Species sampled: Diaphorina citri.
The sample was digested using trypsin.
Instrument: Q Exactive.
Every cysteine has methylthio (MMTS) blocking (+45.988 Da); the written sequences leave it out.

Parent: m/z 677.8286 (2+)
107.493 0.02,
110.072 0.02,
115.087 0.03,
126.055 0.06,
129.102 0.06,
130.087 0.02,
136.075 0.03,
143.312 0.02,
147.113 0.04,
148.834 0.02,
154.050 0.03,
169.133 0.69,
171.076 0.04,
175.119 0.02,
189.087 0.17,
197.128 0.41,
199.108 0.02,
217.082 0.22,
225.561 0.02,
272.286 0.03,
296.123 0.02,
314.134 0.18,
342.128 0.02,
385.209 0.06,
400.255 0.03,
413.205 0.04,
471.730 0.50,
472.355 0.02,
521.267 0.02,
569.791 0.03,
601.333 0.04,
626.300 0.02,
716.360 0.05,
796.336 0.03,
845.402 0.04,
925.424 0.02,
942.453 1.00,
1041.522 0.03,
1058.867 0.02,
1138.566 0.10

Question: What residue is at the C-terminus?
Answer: K, lysine.

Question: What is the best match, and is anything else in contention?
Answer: SEPVPEDNSGPVK (very high)

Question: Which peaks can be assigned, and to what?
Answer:
y9+: 942.453
internal-PV-CO: 169.133
y9++: 471.730
internal-PV: 197.128
b2+: 217.082
b3+: 314.134
a2+: 189.087
y11+: 1138.566
a4+: 385.209
y1-H2O+: 129.102
y7+: 716.360
y8+: 845.402
y6+: 601.333
y1+: 147.113
b4+: 413.205
y11++: 569.791
y4+: 400.255
y10+: 1041.522
y1-NH3+: 130.087
b3-H2O+: 296.123
internal-PED: 342.128
y10++: 521.267
y9-NH3+: 925.424